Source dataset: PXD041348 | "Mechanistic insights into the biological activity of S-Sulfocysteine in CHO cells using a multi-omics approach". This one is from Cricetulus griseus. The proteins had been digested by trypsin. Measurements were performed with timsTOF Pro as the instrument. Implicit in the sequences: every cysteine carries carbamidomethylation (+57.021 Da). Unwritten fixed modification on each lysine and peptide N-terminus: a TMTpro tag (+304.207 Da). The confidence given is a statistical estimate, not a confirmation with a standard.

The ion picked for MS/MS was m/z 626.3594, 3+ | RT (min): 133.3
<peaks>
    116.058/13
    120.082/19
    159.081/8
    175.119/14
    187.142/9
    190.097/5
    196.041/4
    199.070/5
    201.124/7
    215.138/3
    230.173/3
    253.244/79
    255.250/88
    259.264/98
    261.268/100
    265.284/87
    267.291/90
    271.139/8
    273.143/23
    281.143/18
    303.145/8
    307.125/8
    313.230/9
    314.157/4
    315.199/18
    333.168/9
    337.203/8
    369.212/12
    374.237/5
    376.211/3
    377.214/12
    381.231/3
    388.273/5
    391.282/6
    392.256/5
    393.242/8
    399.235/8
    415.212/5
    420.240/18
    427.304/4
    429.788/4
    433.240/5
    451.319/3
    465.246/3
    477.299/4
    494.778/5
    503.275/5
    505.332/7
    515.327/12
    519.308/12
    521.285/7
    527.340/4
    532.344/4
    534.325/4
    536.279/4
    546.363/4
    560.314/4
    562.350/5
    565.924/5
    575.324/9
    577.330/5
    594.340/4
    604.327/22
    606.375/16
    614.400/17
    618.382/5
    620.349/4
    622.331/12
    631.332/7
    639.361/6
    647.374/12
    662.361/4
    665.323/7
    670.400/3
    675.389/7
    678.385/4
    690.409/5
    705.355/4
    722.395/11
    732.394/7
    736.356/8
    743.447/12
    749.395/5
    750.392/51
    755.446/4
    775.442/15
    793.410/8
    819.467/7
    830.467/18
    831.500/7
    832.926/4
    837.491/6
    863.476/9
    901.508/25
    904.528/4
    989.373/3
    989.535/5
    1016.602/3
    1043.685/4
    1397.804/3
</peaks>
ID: DTTQLLASEVVQLR, probability 99%
Elemental formula: C75[13C]7H142N20[15N]2O27
Calculated monoisotopic mass: 1876.0590 Da
Mass error: -1.4 ppm
Intensity explained: 20%
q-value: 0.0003
Organism: Cricetulus griseus
Residues the ladder does not order: V11-L13
Fragment matches:
y1 +R 175.119
y4 +VQL 515.327
y5 +V 614.400
y6 +E 743.447
y7 +S 830.467
y8 +A 901.508
b1 +D 420.240
b2 +T 521.285
b3 +T 622.331
b4 +Q 750.392
b5 +L 863.476
y3-17 399.235
b2-18 503.275
b3-18 604.327
b4-18 732.394
a3 594.340
a4 722.395
precursor-18^3+ 620.349